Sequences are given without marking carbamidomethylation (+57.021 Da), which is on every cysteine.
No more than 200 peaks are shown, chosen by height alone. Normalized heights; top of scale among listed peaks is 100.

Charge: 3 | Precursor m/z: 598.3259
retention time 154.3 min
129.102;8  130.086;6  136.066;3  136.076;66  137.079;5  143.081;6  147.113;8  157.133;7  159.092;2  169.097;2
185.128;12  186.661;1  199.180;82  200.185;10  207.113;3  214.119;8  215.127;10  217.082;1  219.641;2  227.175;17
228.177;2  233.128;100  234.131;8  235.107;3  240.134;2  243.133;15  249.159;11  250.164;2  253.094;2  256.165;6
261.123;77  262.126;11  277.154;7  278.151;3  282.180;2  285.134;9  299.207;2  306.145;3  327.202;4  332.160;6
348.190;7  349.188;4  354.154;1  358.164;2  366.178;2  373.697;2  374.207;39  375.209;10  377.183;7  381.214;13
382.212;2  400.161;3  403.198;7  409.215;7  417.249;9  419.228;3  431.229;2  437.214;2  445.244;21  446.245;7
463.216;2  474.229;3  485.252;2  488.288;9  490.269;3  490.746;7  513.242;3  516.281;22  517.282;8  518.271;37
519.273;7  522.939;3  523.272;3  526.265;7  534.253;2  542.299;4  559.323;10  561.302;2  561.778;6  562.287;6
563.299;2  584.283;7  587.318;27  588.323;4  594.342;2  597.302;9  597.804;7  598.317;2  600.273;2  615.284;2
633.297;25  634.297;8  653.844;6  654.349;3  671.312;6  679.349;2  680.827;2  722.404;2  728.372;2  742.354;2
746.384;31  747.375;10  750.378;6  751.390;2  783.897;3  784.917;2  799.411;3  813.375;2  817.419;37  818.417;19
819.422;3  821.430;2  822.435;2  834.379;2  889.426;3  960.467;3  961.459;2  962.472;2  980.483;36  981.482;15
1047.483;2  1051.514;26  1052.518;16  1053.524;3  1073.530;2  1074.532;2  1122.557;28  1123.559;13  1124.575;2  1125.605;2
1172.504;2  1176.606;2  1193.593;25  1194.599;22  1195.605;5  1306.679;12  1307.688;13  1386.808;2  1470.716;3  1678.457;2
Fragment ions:
147.113  y1
381.214  y3
518.271  y4
633.297  y5
746.384  y6
373.697  y6 2+
817.419  y7
409.215  y7 2+
980.483  y8
490.746  y8 2+
1051.514  y9
526.265  y9 2+
1122.557  y10
561.778  y10 2+
1193.593  y11
1306.679  y12
653.844  y12 2+
783.897  y14 2+
522.939  y14 3+
227.175  b2
129.102  y1-H2O
130.086  y1-NH3
615.284  y5-H2O
728.372  y6-H2O
799.411  y7-H2O
962.472  y8-H2O
199.180  a2
143.081  internal AA
157.133  internal LA-CO
185.128  internal LA
207.113  internal AY-CO
214.119  internal AAA
233.128  internal PY-CO
235.107  internal AY
249.159  internal YL-CO
253.094  internal DH
256.165  internal LAA
261.123  internal PY
277.154  internal YL
285.134  internal HF
306.145  internal AAY
327.202  internal LAAA
348.190  internal YLA
366.178  internal LDH
374.207  internal LPY
377.183  internal AAAY
400.161  internal DHF
419.228  internal YLAA
437.214  internal ALDH
445.244  internal PYLA
463.216  internal YALD
513.242  internal LDHF
516.281  internal PYLAA
587.318  internal PYLAAA
136.076  imm(Y)
137.079  imm(Y) M+1
200.185  a2 M+1
228.177  b2 M+1
234.131  internal PY-CO M+1
250.164  internal YL-CO M+1
262.126  internal PY M+1
375.209  internal LPY M+1
446.245  internal PYLA M+1
517.282  internal PYLAA M+1
519.273  y4 M+1
523.272  y14 3+ M+1
588.323  internal PYLAAA M+1
634.297  y5 M+1
654.349  y12 2+ M+1
818.417  y7 M+1
819.422  y7 M+2
981.482  y8 M+1
1052.518  y9 M+1
1053.524  y9 M+2
1123.559  y10 M+1
1194.599  y11 M+1
1195.605  y11 M+2
1307.688  y12 M+1
Best candidate: ILPYLAAAYALDHFSK
Est. probability: 99%
Other candidates: none close
Modified residues: none
Error: -0.0 ppm
Explained intensity: 83%
Cleavages seen: 12 of 15
Protein: Peroxisomal acyl-coenzyme A oxidase 3 (Acox3, Q9EPL9)
Species: Mus musculus
Precursor neutral mass: 1791.956 Da

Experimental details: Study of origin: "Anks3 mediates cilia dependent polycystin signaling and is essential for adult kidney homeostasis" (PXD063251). Organism: Mus musculus. Sample conditions: strain: Pkd1 flox/flox; Pax8rtTA; TetOCre; material: primary kidney cell culture; extract: anti-Anks3 immunoprecipitate, 75 kDa gel band. The digestion used trypsin. The instrument used was Q Exactive Plus.